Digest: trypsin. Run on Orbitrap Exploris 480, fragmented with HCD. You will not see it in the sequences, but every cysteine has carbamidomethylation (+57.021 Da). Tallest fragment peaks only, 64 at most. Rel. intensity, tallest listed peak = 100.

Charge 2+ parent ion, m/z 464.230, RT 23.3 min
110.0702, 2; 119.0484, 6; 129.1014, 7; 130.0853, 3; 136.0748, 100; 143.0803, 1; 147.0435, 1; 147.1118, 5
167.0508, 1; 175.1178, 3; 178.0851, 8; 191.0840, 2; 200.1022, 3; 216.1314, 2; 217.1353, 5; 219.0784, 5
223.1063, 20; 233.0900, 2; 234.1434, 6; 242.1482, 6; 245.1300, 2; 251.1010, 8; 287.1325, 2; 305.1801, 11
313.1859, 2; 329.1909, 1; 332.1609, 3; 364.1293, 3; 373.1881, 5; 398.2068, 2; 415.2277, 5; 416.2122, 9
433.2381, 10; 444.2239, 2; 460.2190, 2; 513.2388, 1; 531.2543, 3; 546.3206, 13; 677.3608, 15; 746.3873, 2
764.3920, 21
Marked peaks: y1-H2O 129.10 | y1-NH3 130.09 | immonium Y 136.07 | y1 147.11 | internal SM-CO 191.08 | internal QA 200.10 | y2-H2O 216.13 | internal MI-CO 217.14 | internal SM 219.08 | a2 223.11 | b2-H2O 233.09 | y2 234.14 | internal IQ 242.15 | internal MI 245.13 | b2 251.10 | internal QAS 287.13 | y3 305.18 | internal IQA 313.19 | internal SMI 332.16 | b3-H2O 364.13 | internal MIQ 373.19 | y4-H2O 415.23 | y4-NH3 416.21 | y4 433.24 | internal MIQA 444.22 | internal SMIQ 460.22 | y5 546.32 | y6 677.36 | y7-H2O 746.39 | y7 764.39
What it could be:
1) YSMIQASK [99%]
Modifications: none
Chemical formula: C40H66N10O13S
Backbone bonds with an ion: 7 of 7
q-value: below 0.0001
Measured neutral mass: 926.445 Da
Stretches of unproven order: none